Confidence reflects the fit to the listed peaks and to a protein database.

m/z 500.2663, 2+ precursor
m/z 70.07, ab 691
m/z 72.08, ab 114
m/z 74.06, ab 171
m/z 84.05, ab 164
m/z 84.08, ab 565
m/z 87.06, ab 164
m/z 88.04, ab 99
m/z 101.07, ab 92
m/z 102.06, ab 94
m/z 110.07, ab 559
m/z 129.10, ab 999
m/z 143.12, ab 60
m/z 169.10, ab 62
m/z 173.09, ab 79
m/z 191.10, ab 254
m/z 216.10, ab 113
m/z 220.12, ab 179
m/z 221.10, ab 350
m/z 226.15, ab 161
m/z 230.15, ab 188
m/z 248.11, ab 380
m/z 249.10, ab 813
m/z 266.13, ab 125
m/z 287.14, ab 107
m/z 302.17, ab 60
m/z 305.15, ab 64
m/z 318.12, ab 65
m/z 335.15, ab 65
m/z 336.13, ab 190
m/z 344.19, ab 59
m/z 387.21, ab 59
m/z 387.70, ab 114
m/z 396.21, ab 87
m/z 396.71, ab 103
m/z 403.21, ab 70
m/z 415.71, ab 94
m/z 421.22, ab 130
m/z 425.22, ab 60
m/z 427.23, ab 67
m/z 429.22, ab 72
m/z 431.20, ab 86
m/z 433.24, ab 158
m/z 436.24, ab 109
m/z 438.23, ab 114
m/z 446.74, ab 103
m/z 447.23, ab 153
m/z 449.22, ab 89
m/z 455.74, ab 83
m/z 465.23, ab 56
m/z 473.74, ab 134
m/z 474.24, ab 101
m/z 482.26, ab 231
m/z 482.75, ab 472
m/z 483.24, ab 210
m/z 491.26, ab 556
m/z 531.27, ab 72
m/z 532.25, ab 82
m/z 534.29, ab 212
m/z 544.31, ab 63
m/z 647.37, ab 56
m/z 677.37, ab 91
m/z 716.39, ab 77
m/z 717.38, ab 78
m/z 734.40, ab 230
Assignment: QHSITKNTA 99%
Calculated monoisotopic mass: 998.5145 Da; Error: +3.5 ppm; Source protein: Endothelial differentiation-related factor 1 (EDF1, O60869); Location: 51-59; Species: Homo sapiens; Stretches of unproven order: none
Interpreted peaks:
191.10: y2
305.15: y3
433.24: y4
534.29: y5
647.37: y6
734.40: y7
436.24: y8^2
266.13: b2
455.74: b8^2
173.09: y2-H2O
287.14: y3-H2O
716.39: y7-H2O
717.38: y7-NH3
427.23: y8-H2O^2
248.11: b2-H2O
249.10: b2-NH3
335.15: b3-H2O
336.13: b3-NH3
449.22: b4-NH3
677.37: b6-H2O
396.21: b7-H2O^2
396.71: b7-NH3^2
446.74: b8-H2O^2
447.23: b8-NH3^2
101.07: a1
491.26: parent-H2O^2
216.10: int(NT)
230.15: int(TK)
302.17: int(SIT)
344.19: int(TKN)
74.06: imm T
84.05: imm Q-NH3
84.08: imm K-NH3
87.06: imm N
110.07: imm H

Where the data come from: Sample from Homo sapiens. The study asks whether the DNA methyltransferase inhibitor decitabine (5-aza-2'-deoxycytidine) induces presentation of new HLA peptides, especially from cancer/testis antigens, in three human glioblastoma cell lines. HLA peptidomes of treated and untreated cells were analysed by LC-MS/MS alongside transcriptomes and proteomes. Conditions of this sample: material: glioblastoma cell line cells. The data were collected using HCD fragmentation.